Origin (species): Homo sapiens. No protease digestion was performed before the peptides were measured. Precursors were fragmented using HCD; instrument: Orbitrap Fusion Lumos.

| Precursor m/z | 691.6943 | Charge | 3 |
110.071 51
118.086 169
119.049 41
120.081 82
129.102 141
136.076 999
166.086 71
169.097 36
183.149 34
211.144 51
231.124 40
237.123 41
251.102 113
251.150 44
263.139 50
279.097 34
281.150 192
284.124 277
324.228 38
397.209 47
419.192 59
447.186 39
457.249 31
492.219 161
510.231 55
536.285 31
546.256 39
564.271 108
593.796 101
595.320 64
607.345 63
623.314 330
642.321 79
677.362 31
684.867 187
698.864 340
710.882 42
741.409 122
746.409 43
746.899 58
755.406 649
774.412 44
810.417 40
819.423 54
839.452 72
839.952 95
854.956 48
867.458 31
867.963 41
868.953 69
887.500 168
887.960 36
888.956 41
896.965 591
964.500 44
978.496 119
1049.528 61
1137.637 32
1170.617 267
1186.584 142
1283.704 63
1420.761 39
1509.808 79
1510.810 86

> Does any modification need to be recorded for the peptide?
No, none.

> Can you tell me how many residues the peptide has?
It contains 18 residues.

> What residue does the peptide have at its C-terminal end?
The residue is valine (V).

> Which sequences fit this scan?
{"DEKHLPTLDHPIIPADYV": "99%"}

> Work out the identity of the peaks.
110.071 [imm. H], 118.086 [y1], 136.076 [imm. Y], 169.097 [PA internal], 183.149 [LP-CO internal], 211.144 [LP internal], 251.102 [DY-CO internal], 251.150 [HL internal], 263.139 [y2-H2O], 279.097 [DY internal], 281.150 [y2], 284.124 [PAD internal], 324.228 [PII internal], 397.209 [IPAD internal], 447.186 [PADY internal], 492.219 [b4-H2O], 510.231 [b4], 546.256 [y5-H2O], 564.271 [y5], 593.796 [b10++], 595.320 [a5], 607.345 [PIIPAD internal], 623.314 [b5], 642.321 [b11++], 698.864 [b12++], 746.409 [b13-H2O++], 746.899 [b13-NH3++], 755.406 [b13++], 839.452 [b15++], 839.952 [b15++ isotope], 887.960 [b16-H2O++], 896.965 [b16++], 978.496 [b17++], 1049.528 [b9], 1186.584 [b10], 1509.808 [b13], 1510.810 [b13 isotope]

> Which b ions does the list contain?
b4, b5, b9, b10, b11, b12, b13, b15, b16 and b17.

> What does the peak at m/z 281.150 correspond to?
mz=281.150; ion=y2; description=the last 2 residues (YV), charge 1+

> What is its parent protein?
Carbamoyl-phosphate synthase [ammonia], mitochondrial (CPS1, P31327), residues 1289 to 1306.

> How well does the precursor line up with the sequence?
Theoretical m/z 691.6932; mass error +1.5 ppm.